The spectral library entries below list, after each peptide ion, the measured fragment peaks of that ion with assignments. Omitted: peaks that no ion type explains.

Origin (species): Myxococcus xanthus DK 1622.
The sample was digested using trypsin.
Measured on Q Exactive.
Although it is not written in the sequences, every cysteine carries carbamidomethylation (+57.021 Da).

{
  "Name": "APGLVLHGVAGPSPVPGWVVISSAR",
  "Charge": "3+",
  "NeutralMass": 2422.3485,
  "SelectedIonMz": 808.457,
  "mz_array": [169.097, 175.119, 341.160, 420.220, 440.231, 533.306, 536.303, 569.824, 578.830, 632.374, 731.439, 844.508, 915.535, 917.521, 972.567, 974.548, 984.549, 1071.596, 1138.640, 1156.650, 1267.712, 1324.770, 1352.771],
  "intensity_array": [14, 15, 17, 9, 11, 15, 27, 14, 7, 33, 24, 14, 19, 10, 17, 17, 19, 100, 13, 15, 15, 8, 24],
  "assignment": ["b2", "y1", "PGW internal", "y4", "VPGW internal", "y5", "y10^2", "b13-18^2", "b13^2", "y6", "y7", "b9", "b10", "y8", "b11", "y9", "y20-18^2", "y10", "b13-18", "b13", "y12", "a15", "b15"]
}
Certainty: 99%